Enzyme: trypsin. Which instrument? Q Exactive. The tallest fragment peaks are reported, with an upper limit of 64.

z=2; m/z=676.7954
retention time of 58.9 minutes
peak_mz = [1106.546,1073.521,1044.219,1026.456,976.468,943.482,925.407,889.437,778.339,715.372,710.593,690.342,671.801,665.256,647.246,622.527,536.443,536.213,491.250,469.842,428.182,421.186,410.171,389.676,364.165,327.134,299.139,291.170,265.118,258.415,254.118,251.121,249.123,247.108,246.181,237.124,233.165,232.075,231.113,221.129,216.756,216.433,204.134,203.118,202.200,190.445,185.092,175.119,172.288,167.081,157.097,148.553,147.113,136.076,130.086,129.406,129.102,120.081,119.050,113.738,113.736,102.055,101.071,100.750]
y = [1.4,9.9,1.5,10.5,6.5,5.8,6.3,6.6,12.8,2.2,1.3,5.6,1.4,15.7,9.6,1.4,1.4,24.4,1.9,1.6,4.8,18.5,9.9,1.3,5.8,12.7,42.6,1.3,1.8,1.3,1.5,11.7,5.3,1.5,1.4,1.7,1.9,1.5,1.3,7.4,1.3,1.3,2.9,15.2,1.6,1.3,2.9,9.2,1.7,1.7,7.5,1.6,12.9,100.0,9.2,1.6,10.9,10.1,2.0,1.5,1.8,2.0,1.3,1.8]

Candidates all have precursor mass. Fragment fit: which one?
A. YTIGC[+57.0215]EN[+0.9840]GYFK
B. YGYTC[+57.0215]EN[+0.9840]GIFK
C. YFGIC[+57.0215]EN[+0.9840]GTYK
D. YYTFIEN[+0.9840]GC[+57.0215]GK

YYTFIEN[+0.9840]GC[+57.0215]GK, candidate D.

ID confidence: very high, 99%
Identified fragments:
y(1): 147.113
y(2): 204.134
y(3): 364.165
y(4): 421.186
y(5): 536.213
y(6): 665.256
y(7): 778.339
y(7)^2: 389.676
y(8): 925.407
y(9): 1026.456
b(2): 327.134
b(3): 428.182
y(1)-H2O: 129.102
y(1)-NH3: 130.086
y(6)-H2O: 647.246
b(3)-H2O: 410.171
a(2): 299.139
TF-CO internal: 221.129
TF-H2O internal: 231.113
YT-CO internal: 237.124
YT-H2O internal: 247.108
TF internal: 249.123
YT internal: 265.118
TFIE internal: 491.250
Imm-E: 102.055
Imm-F: 120.081
Imm-Y: 136.076